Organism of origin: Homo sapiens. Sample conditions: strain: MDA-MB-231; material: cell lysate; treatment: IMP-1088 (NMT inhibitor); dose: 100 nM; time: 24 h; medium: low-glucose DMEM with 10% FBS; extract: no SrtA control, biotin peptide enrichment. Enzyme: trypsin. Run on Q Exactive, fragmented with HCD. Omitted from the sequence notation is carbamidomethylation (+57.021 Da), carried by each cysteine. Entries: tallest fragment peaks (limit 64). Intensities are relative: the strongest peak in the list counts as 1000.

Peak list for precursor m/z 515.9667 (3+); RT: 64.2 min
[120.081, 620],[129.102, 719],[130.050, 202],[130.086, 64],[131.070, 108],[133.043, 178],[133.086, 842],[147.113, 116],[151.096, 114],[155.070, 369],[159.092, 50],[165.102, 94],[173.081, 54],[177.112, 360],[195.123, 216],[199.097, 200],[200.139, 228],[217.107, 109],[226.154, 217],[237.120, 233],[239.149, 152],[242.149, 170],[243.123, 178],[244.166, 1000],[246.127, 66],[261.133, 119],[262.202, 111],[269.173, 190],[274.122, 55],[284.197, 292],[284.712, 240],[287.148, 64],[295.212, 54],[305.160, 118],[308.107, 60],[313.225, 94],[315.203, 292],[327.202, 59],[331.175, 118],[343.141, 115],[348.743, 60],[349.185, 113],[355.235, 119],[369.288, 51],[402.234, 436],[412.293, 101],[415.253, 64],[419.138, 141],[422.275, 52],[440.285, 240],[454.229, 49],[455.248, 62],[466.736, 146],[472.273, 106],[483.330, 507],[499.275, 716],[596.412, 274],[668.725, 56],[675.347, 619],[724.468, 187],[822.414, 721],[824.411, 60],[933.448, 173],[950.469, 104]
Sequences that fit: {"AKIGLIQFCLSAPK": "99%"}
Mods: only the fixed ones
Chemical formula: C71H120N18O18S
Error: +2.2 ppm
Explained intensity: 58%
Taxon: Homo sapiens
Measured neutral mass: 1544.878 Da
Order taken from the database: A1-K2, G4-L5, C9-L10
Peak labels: imm. F = 120.081 | y1-18 = 129.102 | y1-17 = 130.086 | imm. C(cam) = 133.043 | y1 = 147.113 | b4-17(2+) = 177.112 | b2 = 200.139 | y2-18 = 226.154 | internal-IQ = 242.149 | y2 = 244.166 | internal-CL-28 = 246.127 | internal-CL = 274.122 | internal-IGL = 284.197 | b3-18 = 295.212 | internal-FC = 308.107 | b3 = 313.225 | y3 = 315.203 | internal-LIQ = 355.235 | y4 = 402.234 | internal-KIGL = 412.293 | y8-18(2+) = 466.736 | b5 = 483.330 | b6 = 596.412 | y6 = 675.347 | b7 = 724.468 | y7 = 822.414 | y8-17 = 933.448 | y8 = 950.469